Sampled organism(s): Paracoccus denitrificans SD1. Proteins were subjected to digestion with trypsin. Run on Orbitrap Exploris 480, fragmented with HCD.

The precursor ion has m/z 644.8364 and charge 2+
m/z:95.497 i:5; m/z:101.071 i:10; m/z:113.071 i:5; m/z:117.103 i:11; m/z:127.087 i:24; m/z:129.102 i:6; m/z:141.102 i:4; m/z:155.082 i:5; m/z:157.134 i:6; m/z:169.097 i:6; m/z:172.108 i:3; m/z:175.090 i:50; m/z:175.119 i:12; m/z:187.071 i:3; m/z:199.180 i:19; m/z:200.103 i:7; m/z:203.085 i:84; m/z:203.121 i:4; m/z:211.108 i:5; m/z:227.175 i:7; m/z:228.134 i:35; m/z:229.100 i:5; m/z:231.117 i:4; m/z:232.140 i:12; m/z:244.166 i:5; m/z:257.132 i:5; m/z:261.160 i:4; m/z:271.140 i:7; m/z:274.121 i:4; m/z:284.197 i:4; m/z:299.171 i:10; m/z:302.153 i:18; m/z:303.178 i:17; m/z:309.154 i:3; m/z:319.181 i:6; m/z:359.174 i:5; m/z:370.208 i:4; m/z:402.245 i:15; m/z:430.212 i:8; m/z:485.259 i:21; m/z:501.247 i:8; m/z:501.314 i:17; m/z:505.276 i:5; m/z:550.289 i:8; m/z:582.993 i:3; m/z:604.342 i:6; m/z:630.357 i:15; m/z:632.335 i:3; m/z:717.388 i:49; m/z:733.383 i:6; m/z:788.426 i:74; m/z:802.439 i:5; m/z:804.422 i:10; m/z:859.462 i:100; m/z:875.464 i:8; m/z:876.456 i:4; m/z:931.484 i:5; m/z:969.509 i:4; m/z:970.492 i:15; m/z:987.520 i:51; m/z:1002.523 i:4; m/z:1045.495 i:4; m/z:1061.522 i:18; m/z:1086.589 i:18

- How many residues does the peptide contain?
  Peptide length = 13 residues.

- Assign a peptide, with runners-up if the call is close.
  AMVQAASEVVAGR [almost certain, 99%]

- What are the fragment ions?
  - y9, 859.462
- b2, 203.085
- y8, 788.426
- y10, 987.520
- a2, 175.090
- y7, 717.388
- internal VQ, 228.134
- y10-H2O^2+, 485.259
- b3, 302.153
- y11, 1086.589
- y3, 303.178
- y5, 501.314
- y4, 402.245
- y6, 630.357
- y10-NH3, 970.492
- y2, 232.140
- y1, 175.119
- internal VQA, 299.171
- imm Q, 101.071
- b4, 430.212
- b5, 501.247
- internal QA, 200.103
- internal QAA, 271.140
- internal MVQ, 359.174
- internal MV-CO, 203.121
- internal VQAA, 370.208
- y10-H2O, 969.509
- internal MV, 231.117
- internal QA-CO, 172.108
Likely interfering peptide: LLGEAAEVSGSVR [z=2] - b2 227.175, b3 284.197, y5 505.276, y6 604.342, y7 733.383, y8 804.422, y9 875.464, y11 1061.522